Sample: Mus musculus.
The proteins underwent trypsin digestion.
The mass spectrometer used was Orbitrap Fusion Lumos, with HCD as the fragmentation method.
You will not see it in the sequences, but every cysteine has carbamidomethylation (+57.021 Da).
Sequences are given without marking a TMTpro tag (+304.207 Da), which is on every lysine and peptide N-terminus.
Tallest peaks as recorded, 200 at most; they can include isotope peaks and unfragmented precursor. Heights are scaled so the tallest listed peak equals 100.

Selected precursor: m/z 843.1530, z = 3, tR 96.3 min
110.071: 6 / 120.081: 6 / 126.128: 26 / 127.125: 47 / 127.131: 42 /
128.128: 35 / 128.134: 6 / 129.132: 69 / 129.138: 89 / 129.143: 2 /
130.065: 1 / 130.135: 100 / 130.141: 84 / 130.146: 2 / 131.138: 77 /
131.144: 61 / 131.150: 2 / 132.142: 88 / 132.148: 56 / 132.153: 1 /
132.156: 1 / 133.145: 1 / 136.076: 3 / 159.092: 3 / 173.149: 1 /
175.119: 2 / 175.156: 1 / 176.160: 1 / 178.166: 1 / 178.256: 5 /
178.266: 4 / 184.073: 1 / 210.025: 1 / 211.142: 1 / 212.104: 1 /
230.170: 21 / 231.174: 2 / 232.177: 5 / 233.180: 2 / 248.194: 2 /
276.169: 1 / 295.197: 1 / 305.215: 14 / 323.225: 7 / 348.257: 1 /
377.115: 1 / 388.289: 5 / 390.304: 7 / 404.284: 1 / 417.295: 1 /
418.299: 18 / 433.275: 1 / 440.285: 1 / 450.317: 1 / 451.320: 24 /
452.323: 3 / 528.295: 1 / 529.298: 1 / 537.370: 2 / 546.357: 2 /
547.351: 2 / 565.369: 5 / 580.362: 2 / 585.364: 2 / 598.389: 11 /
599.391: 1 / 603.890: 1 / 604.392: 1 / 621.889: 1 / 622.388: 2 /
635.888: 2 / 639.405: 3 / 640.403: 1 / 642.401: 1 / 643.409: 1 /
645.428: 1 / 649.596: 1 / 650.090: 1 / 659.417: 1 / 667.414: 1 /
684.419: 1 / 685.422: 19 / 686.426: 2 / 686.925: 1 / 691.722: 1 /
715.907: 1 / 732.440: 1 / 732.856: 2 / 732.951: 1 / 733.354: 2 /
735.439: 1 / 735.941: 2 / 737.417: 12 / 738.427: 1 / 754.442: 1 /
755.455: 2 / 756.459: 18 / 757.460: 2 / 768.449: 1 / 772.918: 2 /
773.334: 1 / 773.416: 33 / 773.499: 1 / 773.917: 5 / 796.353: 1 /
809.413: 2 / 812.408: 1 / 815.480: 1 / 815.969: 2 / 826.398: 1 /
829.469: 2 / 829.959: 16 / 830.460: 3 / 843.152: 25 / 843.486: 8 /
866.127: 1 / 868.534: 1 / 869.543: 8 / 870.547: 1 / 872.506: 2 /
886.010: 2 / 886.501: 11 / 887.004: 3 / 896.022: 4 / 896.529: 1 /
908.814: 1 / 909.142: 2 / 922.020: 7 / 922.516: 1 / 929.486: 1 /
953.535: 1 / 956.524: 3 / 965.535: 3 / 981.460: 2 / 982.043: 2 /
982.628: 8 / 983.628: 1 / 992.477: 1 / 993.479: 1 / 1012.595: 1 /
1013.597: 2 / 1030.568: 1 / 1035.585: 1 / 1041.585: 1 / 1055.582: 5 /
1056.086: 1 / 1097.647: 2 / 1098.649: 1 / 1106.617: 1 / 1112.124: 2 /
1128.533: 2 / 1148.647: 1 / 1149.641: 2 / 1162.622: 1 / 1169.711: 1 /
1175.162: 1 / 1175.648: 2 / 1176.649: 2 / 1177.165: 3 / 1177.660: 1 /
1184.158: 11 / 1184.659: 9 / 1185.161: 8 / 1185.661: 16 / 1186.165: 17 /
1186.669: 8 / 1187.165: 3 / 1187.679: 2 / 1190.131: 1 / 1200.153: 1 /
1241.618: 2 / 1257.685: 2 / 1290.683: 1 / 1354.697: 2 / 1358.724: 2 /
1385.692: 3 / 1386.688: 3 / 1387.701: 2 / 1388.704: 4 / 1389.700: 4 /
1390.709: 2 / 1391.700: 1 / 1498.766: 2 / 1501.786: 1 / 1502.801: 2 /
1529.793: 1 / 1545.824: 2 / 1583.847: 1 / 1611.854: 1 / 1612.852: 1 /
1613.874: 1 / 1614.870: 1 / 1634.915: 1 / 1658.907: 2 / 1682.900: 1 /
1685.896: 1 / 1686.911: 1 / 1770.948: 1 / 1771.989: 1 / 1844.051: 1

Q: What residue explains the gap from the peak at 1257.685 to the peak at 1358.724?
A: The gap amounts to 101.039; the matching residue is threonine (T) at residue mass 101.048.

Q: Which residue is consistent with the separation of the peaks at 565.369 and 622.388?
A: Gap of 57.019 observed, consistent with residue mass 57.021 for glycine (G).

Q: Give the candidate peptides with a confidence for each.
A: LFGDKTCDLLASFK, 0.99

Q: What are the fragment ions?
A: reporter ion at 130.135, reporter ion at 129.138, reporter ion at 132.142, reporter ion at 130.141, reporter ion at 131.138, reporter ion at 129.132, reporter ion at 131.144, reporter ion at 132.148, reporter ion at 127.125, reporter ion at 127.131, reporter ion at 128.128, b(8)(2+) at 773.416, reporter ion at 126.128, prec(3+) at 843.152, y(1) at 451.320, y(3) at 685.422, b(1) at 418.299, y(4) at 756.459, b(9)(2+) at 829.959, cleaved tag at 305.215, b(4) at 737.417, b(10)(2+) at 886.501, y(2) at 598.389, prec(3+) iso1 at 843.486, y(5) at 869.543, y(6) at 982.628, a(1) at 390.304, b(11)(2+) at 922.020, reporter ion at 128.134, imm. F at 120.081, b(2) at 565.369, y(13)(2+) at 1055.582, b(8)(2+) iso1 at 773.917, y(10)(2+) at 896.022, b(12)(2+) at 965.535, b(9)(2+) iso1 at 830.460, b(10)(2+) iso1 at 887.004, y(1) iso1 at 452.323, b(12)-H2O(2+) at 956.524, b(5)(2+) at 585.364, y(7) at 1097.647, y(9) at 1358.724, y(4) iso1 at 757.460, b(3) at 622.388, y(8) at 1257.685, b(6)(2+) at 635.888, reporter ion at 129.143, a(2) at 537.370, b(8) at 1545.824, y(12)(2+) at 982.043, reporter ion at 130.146, b(9) at 1658.907, y(3) iso1 at 686.426, reporter ion at 131.150, int. DKTC at 809.413, y(10)(2+) iso1 at 896.529, y(6) iso1 at 983.628, b(7)(2+) at 715.907, y(2) iso1 at 599.391, b(10) at 1771.989, reporter ion at 133.145, y(13)(2+) iso1 at 1056.086, b(11)(2+) iso1 at 922.516, reporter ion at 132.153, y(5) iso1 at 870.547, b(5) at 1169.711, y(7) iso1 at 1098.649, y(11)(2+) at 953.535, y(3)-H2O at 667.414, int. TCD at 377.115